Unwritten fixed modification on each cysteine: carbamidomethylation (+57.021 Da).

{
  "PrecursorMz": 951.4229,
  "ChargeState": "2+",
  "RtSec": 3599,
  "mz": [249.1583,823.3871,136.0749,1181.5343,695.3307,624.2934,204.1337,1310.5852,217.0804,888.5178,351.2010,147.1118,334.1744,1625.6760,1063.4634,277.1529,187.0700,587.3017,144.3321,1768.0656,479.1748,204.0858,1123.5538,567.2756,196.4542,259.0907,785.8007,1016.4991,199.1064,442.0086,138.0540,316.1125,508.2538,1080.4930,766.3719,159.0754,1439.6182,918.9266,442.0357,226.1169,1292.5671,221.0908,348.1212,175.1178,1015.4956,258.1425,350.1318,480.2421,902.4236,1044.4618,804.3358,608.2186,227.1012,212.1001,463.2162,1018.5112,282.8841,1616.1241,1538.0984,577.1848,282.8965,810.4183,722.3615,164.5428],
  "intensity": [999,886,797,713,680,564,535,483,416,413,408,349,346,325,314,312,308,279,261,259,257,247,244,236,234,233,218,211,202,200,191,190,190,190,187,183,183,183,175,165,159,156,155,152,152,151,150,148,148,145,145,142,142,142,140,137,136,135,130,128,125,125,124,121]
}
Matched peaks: 147.1118 [y1 +K], 204.1337 [y2 +G], 351.2010 [y3 +F], 480.2421 [y4 +E], 567.2756 [y5 +S], 624.2934 [y6 +G], 695.3307 [y7 +A], 766.3719 [y8 +A], 823.3871 [y9 +G], 1080.4930 [y11 +QE], 1181.5343 [y12 +T], 1310.5852 [y13 +E], 1439.6182 [y14 +E], 1625.6760 [y16 +GE], 277.1529 [b2 +IY], 334.1744 [b3 +G], 463.2162 [b4 +E], 1063.4634 [y11-NH3], 1292.5671 [y13-H2O], 804.3358 [b7-H2O], 249.1583 [a2], 159.0754 [int(GE-CO)], 187.0700 [int(GE)], 217.0804 [int(SE)], 221.0908 [int(YG)], 259.0907 [int(EE)], 316.1125 [int(GEE)], 350.1318 [int(YGE)], 479.1748 [int(YGEE)], 136.0749 [imm(Y)]
First choice: IYGEEETQEGAAGSEFGK 99%
Precursor error: -0.7 ppm
Bond coverage: 15 of 17
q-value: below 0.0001
From protein: Transcription initiation factor IIF subunit alpha (GTF2F1, A0A671UYA9)
Species: Sparus aurata

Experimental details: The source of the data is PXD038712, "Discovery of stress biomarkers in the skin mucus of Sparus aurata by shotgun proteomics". Source species: Sparus aurata. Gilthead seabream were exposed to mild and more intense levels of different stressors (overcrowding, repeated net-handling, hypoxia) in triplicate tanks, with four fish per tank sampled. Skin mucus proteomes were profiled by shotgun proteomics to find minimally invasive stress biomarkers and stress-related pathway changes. Sample conditions: material: skin mucus; treatment: hypoxia. Digested with trypsin. The instrument used was Q Exactive.